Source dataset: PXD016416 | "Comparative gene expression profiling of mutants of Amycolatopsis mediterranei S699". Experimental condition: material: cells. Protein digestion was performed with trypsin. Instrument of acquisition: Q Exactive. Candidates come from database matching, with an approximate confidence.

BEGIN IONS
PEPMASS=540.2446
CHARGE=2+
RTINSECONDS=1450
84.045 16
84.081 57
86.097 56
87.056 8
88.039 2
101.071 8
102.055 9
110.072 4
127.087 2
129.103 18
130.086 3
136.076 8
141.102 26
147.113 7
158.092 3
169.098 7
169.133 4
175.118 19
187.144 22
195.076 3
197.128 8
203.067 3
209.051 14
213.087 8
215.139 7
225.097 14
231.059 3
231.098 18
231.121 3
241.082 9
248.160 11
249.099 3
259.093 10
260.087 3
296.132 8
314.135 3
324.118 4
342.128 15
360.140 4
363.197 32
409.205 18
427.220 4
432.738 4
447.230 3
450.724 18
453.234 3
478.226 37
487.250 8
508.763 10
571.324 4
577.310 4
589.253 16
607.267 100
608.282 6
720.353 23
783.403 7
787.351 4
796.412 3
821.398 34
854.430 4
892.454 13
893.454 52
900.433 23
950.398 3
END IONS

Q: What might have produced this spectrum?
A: EETIEDTSR
Reliability: confident

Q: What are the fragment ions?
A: 84.045 E-H2O immonium; 86.097 L/I immonium; 88.039 D immonium; 102.055 a1; 158.092 y1-NH3; 175.118 y1; 187.144 int(TI-CO); 197.128 int(TI-H2O); 215.139 int(TI); 231.098 a2; 241.082 b2-H2O; 259.093 b2; 342.128 b3-H2O; 360.140 b3; 363.197 y3; 478.226 y4; 589.253 y5-H2O; 607.267 y5; 720.353 y6; 821.398 y7

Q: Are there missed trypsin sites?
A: Zero.

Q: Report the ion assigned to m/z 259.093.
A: The ion b2 accounts for m/z 259.093: the first 2 residues (EE), charge 1+.

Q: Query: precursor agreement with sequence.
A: With a calculated m/z of 540.2462, the error comes to -3.0 ppm.